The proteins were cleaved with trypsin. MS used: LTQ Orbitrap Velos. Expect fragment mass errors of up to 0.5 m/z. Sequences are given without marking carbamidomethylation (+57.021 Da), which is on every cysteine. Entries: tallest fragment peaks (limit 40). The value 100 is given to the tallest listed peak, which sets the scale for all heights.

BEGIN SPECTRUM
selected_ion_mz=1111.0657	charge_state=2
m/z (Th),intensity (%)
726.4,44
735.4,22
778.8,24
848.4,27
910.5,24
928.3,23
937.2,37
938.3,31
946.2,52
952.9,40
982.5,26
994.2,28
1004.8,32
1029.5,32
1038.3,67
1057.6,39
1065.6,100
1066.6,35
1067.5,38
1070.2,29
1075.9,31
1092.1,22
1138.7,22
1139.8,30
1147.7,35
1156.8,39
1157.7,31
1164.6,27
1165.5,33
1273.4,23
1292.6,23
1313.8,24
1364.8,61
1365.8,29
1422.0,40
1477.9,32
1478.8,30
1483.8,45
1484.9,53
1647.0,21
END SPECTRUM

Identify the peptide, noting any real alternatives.
* SLDLDSIIAEVKAQYEDIAQ	firm

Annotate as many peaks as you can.
y9 1065.6, y10 1164.6, y12 1364.8, y13 1477.9, b9 928.3, b10 1057.6, b11 1156.8, b14 1483.8, b15 1647.0, b17(2+) 946.2, b19(2+) 1038.3, y7-H2O 848.4, b7-H2O 726.4, b9-H2O 910.5, b11-H2O 1138.7, y9+i 1066.6, b11+i 1157.7, y12+i 1365.8, y13+i 1478.8

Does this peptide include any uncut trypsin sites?
1 in total, after K12.

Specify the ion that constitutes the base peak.
mz=1065.6; ion=y9; description=the last 9 residues (KAQYEDIAQ), charge 1+

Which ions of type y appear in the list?
y9, y10, y12 and y13.

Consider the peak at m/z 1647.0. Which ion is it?
m/z 1647.0, ion b15, the first 15 residues (SLDLDSIIAEVKAQY), charge 1+.